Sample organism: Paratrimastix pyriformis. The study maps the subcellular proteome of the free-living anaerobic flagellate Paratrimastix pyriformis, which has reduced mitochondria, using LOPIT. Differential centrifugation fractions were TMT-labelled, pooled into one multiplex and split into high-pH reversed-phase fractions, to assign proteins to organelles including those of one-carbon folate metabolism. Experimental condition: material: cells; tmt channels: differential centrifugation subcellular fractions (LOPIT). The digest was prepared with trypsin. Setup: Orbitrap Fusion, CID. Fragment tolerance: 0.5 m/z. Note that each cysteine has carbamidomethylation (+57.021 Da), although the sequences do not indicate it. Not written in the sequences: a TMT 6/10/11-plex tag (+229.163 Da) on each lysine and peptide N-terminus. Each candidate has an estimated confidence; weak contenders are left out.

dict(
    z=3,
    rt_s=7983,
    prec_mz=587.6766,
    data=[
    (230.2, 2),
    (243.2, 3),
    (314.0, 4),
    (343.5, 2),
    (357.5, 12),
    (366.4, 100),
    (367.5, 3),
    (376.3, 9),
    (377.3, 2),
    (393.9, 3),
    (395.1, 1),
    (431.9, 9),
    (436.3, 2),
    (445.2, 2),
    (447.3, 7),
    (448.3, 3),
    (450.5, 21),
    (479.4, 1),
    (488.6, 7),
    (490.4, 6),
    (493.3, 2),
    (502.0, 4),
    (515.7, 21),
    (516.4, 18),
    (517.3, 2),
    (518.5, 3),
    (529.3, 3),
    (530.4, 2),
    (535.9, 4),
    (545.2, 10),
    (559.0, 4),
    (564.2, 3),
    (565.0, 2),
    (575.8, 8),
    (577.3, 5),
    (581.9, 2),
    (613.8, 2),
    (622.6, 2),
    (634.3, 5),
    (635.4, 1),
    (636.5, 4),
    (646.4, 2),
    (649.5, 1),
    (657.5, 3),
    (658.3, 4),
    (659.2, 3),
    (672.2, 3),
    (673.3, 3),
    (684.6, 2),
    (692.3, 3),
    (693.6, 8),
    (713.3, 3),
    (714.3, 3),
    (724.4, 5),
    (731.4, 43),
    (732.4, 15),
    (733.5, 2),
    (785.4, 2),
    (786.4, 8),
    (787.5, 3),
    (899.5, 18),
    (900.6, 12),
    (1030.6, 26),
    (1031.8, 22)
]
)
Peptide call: IWSIGLMPGSNK
Est. probability: 0.99
Molecular formula: C75[13C]8H135N17[15N]2O20S | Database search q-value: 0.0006 | Protein: Coatomer subunit beta' (PAPYR_10407, A0ABQ9YMM1) | Residues: 259-270 | Measured neutral mass: 1760.008 Da | Stretches of unproven order: I1-W2, S3-G5
Annotation:
y5^2+ 366.4
y5 731.4
b7 1030.6
b7^2+ 515.7
b6^2+ 450.5
b6 899.5
y5 M+1 732.4
b6 M+1 900.6
y1 376.3
y6^2+ 431.9
b5 786.4
y2 490.4
y4 634.3
y3 577.3
b10^2+ 636.5
b2 529.3
y5-H2O 713.3
b5 M+1 787.5
y1 M+1 377.3
y4 M+1 635.4